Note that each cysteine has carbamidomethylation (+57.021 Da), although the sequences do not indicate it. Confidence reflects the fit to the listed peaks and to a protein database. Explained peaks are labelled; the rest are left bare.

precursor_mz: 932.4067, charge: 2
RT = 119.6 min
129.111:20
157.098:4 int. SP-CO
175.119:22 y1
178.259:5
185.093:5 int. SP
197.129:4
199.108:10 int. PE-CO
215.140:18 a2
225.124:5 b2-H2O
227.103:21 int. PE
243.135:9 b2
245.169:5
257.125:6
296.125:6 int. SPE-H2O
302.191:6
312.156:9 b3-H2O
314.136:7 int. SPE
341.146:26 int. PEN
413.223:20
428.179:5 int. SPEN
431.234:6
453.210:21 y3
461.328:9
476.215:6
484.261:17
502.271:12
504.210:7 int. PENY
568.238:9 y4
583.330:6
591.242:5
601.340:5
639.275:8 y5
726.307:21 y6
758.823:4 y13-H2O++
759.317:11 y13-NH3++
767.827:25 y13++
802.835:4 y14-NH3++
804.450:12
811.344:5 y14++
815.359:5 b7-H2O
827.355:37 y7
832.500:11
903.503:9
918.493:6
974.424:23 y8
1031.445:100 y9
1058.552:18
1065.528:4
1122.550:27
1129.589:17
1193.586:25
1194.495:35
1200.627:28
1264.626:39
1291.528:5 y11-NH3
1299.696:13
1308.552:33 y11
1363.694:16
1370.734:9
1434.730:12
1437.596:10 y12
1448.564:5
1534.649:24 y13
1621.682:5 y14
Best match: ELSPENYGFTSADYDR
Probability: 0.99
Runners-up: none
Mods: none; Precursor mass error: +1.6 ppm; Intensity explained: 55%; Backbone bonds with an ion: 12 of 15; Source protein: 2-oxoglutarate dehydrogenase E1 component (sucA, Q2K3F2); Precursor neutral mass: 1862.799 Da; Order taken from the database: E1-L2, N6-Y7, Y14-D15

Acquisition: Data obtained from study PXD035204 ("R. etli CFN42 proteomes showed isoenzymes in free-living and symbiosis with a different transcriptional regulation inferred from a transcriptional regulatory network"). The sample was prepared from Rhizobium etli CFN 42. The peptides come from proteins digested with trypsin. Mass spectrometer: LTQ. Fragmentation method: HCD.